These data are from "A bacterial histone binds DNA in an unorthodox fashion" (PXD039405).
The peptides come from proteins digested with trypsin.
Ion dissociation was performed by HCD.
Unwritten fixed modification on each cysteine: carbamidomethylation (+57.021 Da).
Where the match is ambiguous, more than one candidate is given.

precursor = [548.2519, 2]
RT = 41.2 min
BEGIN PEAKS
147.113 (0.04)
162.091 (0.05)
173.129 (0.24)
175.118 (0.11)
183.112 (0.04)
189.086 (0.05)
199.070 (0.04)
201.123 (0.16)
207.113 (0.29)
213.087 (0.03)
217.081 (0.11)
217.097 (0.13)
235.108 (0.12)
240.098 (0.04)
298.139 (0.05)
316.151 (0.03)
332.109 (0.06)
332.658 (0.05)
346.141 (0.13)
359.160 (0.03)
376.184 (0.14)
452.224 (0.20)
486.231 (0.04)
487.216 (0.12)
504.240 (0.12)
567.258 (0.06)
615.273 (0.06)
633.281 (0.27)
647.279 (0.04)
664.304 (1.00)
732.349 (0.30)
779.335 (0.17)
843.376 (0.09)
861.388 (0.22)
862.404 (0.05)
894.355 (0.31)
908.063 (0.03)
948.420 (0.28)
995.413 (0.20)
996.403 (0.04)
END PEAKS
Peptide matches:
* FSEVEQNDK: 0.99
Elemental formula: C46H70N12O19 | Mass error: +1.1 ppm | Bonds covered: 7 of 8 | Protein's organism: Escherichia coli | Order not fixed by the main ion series: N7-D8
Peak assignments:
147.113	y1
189.086	internal SE-CO
199.070	internal SE-H2O
207.113	a2
217.081	internal SE
217.097	b2-H2O
235.108	b2
346.141	b3-H2O
359.160	y3-NH3
376.184	y3
486.231	y4-H2O
487.216	y4-NH3
504.240	y4
615.273	y5-H2O
633.281	y5
732.349	y6
843.376	y7-H2O
861.388	y7
948.420	y8
Probably co-isolated: VTDDPDYNR (2+), giving y1 175.118, b2 201.123, b3 316.151, y3 452.224, y5 664.304, y6 779.335, y7 894.355